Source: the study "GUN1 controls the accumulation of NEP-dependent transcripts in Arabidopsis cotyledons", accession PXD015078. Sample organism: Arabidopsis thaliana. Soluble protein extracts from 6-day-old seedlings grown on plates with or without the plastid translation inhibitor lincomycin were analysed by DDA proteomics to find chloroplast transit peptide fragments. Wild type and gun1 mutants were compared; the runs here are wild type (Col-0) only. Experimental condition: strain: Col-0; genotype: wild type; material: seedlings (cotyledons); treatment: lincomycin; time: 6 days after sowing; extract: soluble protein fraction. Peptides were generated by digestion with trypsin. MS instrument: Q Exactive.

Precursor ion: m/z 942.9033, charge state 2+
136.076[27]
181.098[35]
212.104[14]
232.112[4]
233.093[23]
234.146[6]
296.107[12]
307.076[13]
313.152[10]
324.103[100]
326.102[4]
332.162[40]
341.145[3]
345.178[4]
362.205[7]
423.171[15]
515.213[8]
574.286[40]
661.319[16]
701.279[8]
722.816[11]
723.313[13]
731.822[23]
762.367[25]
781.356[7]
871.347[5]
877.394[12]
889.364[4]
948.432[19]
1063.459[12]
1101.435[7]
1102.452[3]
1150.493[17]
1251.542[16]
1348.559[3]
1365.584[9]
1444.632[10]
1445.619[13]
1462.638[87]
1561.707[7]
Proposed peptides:
  YC[Carbamidomethyl]VPNTSDADTSPDQSK (confidence 99%)
Chemical formula: C76H117N21O33S
Calculated monoisotopic mass: 1883.7843 Da
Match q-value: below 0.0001
Residues whose order the peaks leave open: Y1-C2, P13-D14, S16-K17
Explained peaks:
234.146  y(2)
362.205  y(3)
574.286  y(5)
661.319  y(6)
762.367  y(7)
877.394  y(8)
948.432  y(9)
1063.459  y(10)
1150.493  y(11)
1251.542  y(12)
1365.584  y(13)
1462.638  y(14)
731.822  y(14)++
1561.707  y(15)
781.356  y(15)++
324.103  b(2)
423.171  b(3)
345.178  y(3)-NH3
1348.559  y(13)-NH3
1444.632  y(14)-H2O
1445.619  y(14)-NH3
722.816  y(14)-H2O++
723.313  y(14)-NH3++
296.107  a(2)
212.104  int PN
313.152  int PNT
341.145  int PDQ
515.213  int PNTSD
136.076  Imm-Y